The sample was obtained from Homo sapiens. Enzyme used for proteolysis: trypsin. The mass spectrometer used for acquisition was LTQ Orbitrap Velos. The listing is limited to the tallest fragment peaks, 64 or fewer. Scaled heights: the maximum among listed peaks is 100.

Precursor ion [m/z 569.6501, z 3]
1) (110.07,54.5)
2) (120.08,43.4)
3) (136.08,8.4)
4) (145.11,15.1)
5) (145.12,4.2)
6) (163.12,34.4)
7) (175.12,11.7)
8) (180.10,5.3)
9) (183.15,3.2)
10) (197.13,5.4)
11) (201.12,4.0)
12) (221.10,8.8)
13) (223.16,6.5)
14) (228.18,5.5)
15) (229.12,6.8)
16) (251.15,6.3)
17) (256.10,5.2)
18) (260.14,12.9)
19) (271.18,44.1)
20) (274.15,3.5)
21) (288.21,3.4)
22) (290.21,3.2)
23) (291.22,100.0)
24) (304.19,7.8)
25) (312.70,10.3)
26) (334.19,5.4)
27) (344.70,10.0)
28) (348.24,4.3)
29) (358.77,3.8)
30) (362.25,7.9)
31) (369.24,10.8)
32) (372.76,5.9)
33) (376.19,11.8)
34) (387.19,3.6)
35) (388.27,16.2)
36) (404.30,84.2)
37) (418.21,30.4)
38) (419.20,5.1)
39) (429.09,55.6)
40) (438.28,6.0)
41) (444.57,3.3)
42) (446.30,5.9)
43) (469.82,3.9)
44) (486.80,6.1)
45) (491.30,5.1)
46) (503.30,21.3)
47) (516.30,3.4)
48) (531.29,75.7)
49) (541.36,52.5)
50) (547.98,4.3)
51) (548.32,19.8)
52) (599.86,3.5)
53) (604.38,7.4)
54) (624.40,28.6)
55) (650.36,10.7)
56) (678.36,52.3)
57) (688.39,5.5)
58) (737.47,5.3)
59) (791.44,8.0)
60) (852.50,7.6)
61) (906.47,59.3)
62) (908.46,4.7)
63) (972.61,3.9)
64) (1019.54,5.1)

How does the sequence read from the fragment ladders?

Precursor at m/z 569.6501 and 3+, hence neutral mass 1705.928 Da.

Series: y; read from: C-terminus; start: water plus a proton (19.018):
y1 291.22: +272.20 = K(+144.10)
y2 404.30: +113.08 = L/I
y3 541.36: +137.06 = H
From the last y ion to the intact peptide (MH+): 1165.58 = a gap, left open

With a proton (1.007) as the starting point, the b ladder from the N-terminus reads:
b1 260.14: +259.13 = D with the terminal +144.10
b3 418.21: +158.07 = a mass that would fit A + S, or G + T
b4 531.29: +113.08 = L/I
b5 678.36: +147.07 = F
b6 791.44: +113.08 = L/I
b7 906.47: +115.03 = D

Across the two ladders, b 906.47 to the complement of y 541.36: 260.11 = a mass that would fit L/I + M(+15.99), or P + Y

Partial sequence: (+144.10)-D[gap 158.07]LFLD[gap 260.11]HLK(+144.10). Leu and Ile weigh the same, so both are written L.

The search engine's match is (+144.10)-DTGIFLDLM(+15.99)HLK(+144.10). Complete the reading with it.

Gap 158.07 -> TG (158.069)
Gap 260.11 -> LM(+15.99) (260.119)
The peptide's calculated mass is 1705.932 Da.

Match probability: 99%
Assignments:
imm(H) 110.07
imm(F) 120.08
whole tag 145.11
internal-LD-28 201.12
internal-HL-28 223.16
internal-LD 229.12
internal-HL 251.15
b1 260.14
y3(2+) 271.18
y1 291.22
y4-64(2+) 312.70
y4(2+) 344.70
internal-FLD 376.19
y2 404.30
b3 418.21
a4 503.30
b4 531.29
y3 541.36
prec-64(3+) 548.32
y4-64 624.40
a5 650.36
b5 678.36
b6 791.44
y6-64 852.50
b7 906.47